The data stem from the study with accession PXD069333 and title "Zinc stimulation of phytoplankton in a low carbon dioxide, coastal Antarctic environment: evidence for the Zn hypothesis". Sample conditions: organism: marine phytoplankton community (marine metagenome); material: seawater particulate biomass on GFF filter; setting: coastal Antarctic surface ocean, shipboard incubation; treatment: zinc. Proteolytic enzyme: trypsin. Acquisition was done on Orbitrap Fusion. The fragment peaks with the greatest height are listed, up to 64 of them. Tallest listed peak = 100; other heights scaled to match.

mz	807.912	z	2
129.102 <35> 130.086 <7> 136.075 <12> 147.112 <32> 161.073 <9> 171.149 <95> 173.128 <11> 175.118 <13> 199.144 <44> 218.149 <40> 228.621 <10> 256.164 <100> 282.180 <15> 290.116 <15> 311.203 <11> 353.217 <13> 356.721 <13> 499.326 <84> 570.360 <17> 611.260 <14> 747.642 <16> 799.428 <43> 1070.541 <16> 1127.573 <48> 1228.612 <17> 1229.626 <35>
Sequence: VVGMTGDGVNDAPALAK
Probability correct: 0.99
Theoretical neutral mass: 1613.8083 Da
Observed mass: 1613.809 Da
Stretches of unproven order: D7-V9, N10-D11, P13-L15
Fragment matches: 147.112 -> y1, 218.149 -> y2, 499.326 -> y5, 570.360 -> y6, 799.428 -> y8, 1070.541 -> y11, 1127.573 -> y12, 1228.612 -> y13, 199.144 -> b2, 256.164 -> b3, 129.102 -> y1-H2O, 130.086 -> y1-NH3, 171.149 -> a2, 282.180 -> int. PAL, 290.116 -> int. GMT, 353.217 -> int. APAL